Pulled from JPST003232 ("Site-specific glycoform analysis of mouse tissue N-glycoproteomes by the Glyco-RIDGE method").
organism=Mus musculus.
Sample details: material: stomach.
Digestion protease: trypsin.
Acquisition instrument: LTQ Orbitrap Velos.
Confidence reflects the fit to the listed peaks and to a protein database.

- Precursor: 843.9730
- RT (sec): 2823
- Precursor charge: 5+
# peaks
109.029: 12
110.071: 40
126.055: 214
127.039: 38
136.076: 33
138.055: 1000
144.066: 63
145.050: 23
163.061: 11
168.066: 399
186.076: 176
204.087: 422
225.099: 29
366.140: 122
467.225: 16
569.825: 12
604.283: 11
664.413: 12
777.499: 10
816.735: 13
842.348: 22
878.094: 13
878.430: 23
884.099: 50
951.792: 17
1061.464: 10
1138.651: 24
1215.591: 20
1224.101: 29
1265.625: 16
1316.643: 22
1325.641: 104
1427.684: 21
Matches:
1) HSIEHFNNNTDHSHLFTLRK carrying about 1769 Da of N-glycan of unsettled composition (prob. 90%)
Neutral mass: 4214.829 Da
What each peak is: y5 = 664.413; y6 = 777.499; y9 = 1138.651; y9++ = 569.825; b2 = 225.099; b4 = 467.225; b5 = 604.283; oxonium HexNAc fragment = 138.055; oxonium HexNAc fragment = 144.066; oxonium HexNAc-2H2O = 168.066; oxonium HexNAc-H2O = 186.076; oxonium HexNAc = 204.087; oxonium HexHexNAc = 366.140; Y1+++ = 884.099; Y2+++ = 951.792; Y0++ = 1224.101; Y1++ = 1325.641; H immonium = 110.071